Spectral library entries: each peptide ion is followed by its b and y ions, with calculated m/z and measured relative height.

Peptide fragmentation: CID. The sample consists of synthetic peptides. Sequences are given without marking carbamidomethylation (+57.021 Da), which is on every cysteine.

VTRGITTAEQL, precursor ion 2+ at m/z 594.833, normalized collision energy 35
(201.12,2) b2,
(260.16,9) y2,
(357.22,3) b3,
(365.22,1) b7++,
(389.20,6) y3,
(400.73,2) b8++,
(414.25,1) b4,
(460.24,5) y4,
(465.26,18) b9++,
(494.77,1) y9++,
(527.33,27) b5,
(529.29,100) b10++,
(545.30,2) y10++,
(561.29,7) y5,
(628.38,15) b6,
(662.34,13) y6,
(729.43,18) b7,
(775.42,1) y7,
(800.46,37) b8,
(832.44,2) y8,
(929.51,41) b9,
(988.54,2) y9,
(1057.56,4) b10,
(1089.59,1) y10

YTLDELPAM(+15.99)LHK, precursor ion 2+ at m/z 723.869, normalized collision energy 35
(265.12,4) b2,
(284.17,2) y2,
(356.69,1) y6++,
(378.20,1) b3,
(397.26,3) y3,
(413.24,1) y7++,
(477.76,2) y8++,
(493.23,9) b4,
(535.27,3) y9++,
(544.29,3) y4,
(591.81,28) y10++,
(615.33,3) y5,
(622.27,7) b5,
(642.34,6) y11++,
(650.82,1) b11++,
(712.38,100) y6,
(735.36,5) b6,
(825.47,26) y7,
(832.41,1) b7,
(903.45,1) b8,
(954.51,18) y8,
(1050.48,2) b9,
(1069.53,19) y9,
(1163.57,2) b10,
(1182.62,9) y10,
(1283.67,1) y11,
(1300.62,7) b11

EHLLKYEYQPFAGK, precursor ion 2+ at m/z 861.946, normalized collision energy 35
(267.11,11) b2,
(275.17,7) y3,
(380.19,41) b3,
(422.24,4) y4,
(457.24,2) b7++,
(470.23,1) y8++,
(493.28,16) b4,
(519.29,56) y5,
(621.37,5) b5,
(647.35,8) y6,
(651.33,1) b10++,
(672.35,4) y11++,
(724.86,5) b11++,
(728.90,18) y12++,
(760.38,11) b12++,
(784.44,11) b6,
(788.89,7) b13++,
(797.42,65) y13++,
(810.41,31) y7,
(913.48,13) b7,
(939.46,30) y8,
(1076.54,12) b8,
(1102.52,100) y9,
(1204.60,43) b9,
(1230.62,55) y10,
(1301.65,1) b10,
(1343.70,31) y11,
(1448.72,8) b11,
(1456.78,19) y12,
(1519.76,8) b12,
(1576.78,2) b13

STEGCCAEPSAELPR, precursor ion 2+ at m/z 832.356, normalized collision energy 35
(272.17,6) y2,
(318.13,1) b3,
(375.15,1) b4,
(385.21,8) y7++,
(385.26,8) y3,
(485.25,1) y9++,
(514.30,5) y4,
(535.18,1) b5,
(565.27,1) y10++,
(585.34,3) y5,
(645.28,2) y11++,
(672.37,2) y6,
(673.79,4) y12++,
(695.21,2) b6,
(738.32,6) y13++,
(766.25,4) b7,
(769.42,100) y7,
(895.29,23) b8,
(898.46,18) y8,
(969.50,10) y9,
(992.34,1) b9,
(1079.38,2) b10,
(1129.53,11) y10,
(1150.41,4) b11,
(1279.46,7) b12,
(1289.56,2) y11,
(1346.58,4) y12,
(1392.54,12) b13,
(1475.63,1) y13,
(1489.59,1) b14

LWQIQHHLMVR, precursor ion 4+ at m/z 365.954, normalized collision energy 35
(175.12,1) y1,
(203.12,1) y3++,
(219.13,1) y5+++,
(259.66,2) y4++,
(264.81,1) y6+++,
(274.19,3) y2,
(300.17,4) b2,
(307.50,1) y7+++,
(315.17,2) b7+++,
(328.19,2) y5++,
(345.20,2) y8+++,
(352.86,1) b8+++,
(387.88,10) y9+++,
(396.54,11) b9+++,
(396.72,11) y6++,
(403.72,1) b6++,
(405.23,3) y3,
(428.23,2) b3,
(429.57,1) b10+++,
(449.91,100) y10+++,
(460.75,2) y7++,
(472.25,4) b7++,
(517.29,8) y8++,
(518.31,3) y4,
(528.79,2) b8++,
(541.31,1) b4,
(581.32,2) y9++,
(594.31,1) b9++,
(655.37,1) y5,
(669.37,1) b5,
(792.43,1) y6,
(806.43,1) b6,
(920.49,1) y7,
(943.49,1) b7